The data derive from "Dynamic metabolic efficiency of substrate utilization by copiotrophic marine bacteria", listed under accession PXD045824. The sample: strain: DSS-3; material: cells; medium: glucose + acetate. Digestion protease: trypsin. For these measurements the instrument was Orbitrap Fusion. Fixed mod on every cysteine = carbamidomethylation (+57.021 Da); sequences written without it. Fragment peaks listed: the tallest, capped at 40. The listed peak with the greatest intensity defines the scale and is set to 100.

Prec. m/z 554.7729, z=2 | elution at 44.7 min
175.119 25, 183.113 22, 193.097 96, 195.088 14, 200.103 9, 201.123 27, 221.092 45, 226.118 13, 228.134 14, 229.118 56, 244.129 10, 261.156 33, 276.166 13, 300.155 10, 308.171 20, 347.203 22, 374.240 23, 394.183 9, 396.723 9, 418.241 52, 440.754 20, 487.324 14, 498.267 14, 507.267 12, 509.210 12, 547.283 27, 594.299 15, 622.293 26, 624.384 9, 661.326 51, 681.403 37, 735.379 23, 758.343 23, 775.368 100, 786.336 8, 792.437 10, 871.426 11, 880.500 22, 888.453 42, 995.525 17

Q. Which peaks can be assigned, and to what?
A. y(1) 175.119, y(2) 276.166, y(3) 347.203, y(4) 418.241, y(5) 547.283, y(6) 661.326, y(7) 775.368, y(8) 888.453, b(2) 221.092, y(7)-NH3 758.343, y(8)-NH3 871.426, a(2) 193.097, AAT-H2O internal 226.118, LN internal 228.134, AAT internal 244.129

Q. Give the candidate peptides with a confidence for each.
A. GYLNNEAATR, probability 0.99
Likely also present: LDAQGHILNK, 2+, precursor 554.81. Ions: b(2) 229.118, y(2) 261.156, b(3) 300.155, y(3) 374.240, y(4) 487.324, b(6) 622.293, y(5) 624.384, y(6) 681.403, b(7) 735.379, y(8) 880.500, y(9) 995.525